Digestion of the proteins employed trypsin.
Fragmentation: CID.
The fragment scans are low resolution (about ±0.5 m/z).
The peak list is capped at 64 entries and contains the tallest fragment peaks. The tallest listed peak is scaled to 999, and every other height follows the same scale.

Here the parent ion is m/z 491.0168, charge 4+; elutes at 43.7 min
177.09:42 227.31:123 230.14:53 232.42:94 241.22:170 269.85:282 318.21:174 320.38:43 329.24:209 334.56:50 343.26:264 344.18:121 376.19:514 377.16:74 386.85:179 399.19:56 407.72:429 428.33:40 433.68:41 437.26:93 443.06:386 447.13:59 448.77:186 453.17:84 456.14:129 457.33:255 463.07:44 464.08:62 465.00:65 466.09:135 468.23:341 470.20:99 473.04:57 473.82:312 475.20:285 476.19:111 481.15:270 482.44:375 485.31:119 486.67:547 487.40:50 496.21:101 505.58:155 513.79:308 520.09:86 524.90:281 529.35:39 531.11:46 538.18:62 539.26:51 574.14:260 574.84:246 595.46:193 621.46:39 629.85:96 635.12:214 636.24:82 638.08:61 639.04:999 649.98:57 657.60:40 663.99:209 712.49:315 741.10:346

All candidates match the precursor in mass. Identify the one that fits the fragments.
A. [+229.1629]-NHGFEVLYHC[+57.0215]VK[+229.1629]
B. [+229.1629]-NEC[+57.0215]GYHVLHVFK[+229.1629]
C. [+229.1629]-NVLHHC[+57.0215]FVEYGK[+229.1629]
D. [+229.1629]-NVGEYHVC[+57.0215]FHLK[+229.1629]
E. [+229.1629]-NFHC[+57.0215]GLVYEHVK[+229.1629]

Chosen: A ([+229.1629]-NHGFEVLYHC[+57.0215]VK[+229.1629]). Matched fragment ions of the b and y series: 25 for A, 9 for B, 9 for C, 6 for D and 7 for E.

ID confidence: 99%
Ions assigned:
y8++: 639.04
precursor-H2O++++: 486.67
y1: 376.19
b5++: 407.72
b9+++: 443.06
y10++: 741.10
y5++: 468.23
y9++: 712.49
b7++: 513.79
y2: 475.20
b3++: 269.85
y6++: 524.90
b2: 481.15
b4++: 343.26
y7++: 574.14
b6++ or y2-H2O: 457.33
y3: 635.12
b9++: 663.99
b8++: 595.46
y4++: 386.85
y3++: 318.21
b2++: 241.22
y2 13C: 476.19
b3-H2O: 520.09
a2: 453.17
y3 13C: 636.24
y1 13C: 377.16
b3: 538.18
b2-NH3: 464.08
b2-H2O: 463.07